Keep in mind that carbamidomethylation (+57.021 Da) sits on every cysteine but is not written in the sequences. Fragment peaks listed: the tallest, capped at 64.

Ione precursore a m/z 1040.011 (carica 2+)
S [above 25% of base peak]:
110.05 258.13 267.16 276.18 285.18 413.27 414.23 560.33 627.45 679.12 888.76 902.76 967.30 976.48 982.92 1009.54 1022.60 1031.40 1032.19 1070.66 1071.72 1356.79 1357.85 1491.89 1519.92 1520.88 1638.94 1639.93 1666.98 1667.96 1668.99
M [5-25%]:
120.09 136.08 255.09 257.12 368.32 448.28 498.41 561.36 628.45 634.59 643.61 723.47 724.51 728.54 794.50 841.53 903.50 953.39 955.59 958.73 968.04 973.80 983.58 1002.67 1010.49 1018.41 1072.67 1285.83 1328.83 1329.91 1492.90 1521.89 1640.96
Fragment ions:
- 276.18: y2 +EK
- 413.27: y3 +H
- 560.33: y4 +F
- 723.47: y5 +Y
- 794.50: y6 +A
- 1009.54: y8 +TN
- 982.92: y16^2
- 498.41: b4
- 627.45: b5 +E
- 728.54: b6 +T
- 841.53: b7 +L
- 955.59: b8 +N
- 1070.66: b9 +D
- 1285.83: b11 +TN
- 643.61: b11^2
- 1356.79: b12 +A
- 679.12: b12^2
- 1519.92: b13 +Y
- 1666.98: b14 +F
- 902.76: b15^2 +H
- 967.30: b16^2 +E
- 973.80: y16-18^2
- 255.09: b2-17
- 368.32: b3-17
- 1031.40: parent-18^2
- 110.05: imm(H)
- 120.09: imm(F)
- 136.08: imm(Y)
- 561.36: y4+i
- 628.45: b5+i
- 1010.49: y8+i
- 1071.72: b9+i
- 1357.85: b12+i
- 1520.88: b13+i
- 1667.96: b14+i
Call: DRLIETLNDTNAYFHEK, probability 99%
Elemental formula: C91H139N25O31
Calculated monoisotopic mass: 2078.0069 Da
Matched intensity: 64%
Bonds covered: 13 of 16
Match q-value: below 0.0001

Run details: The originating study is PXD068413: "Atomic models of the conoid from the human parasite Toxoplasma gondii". Sample source (organism): Toxoplasma gondii. The digestion used trypsin. These spectra were measured on Orbitrap Eclipse. Fragment masses are of low resolution, good to about 0.5 m/z.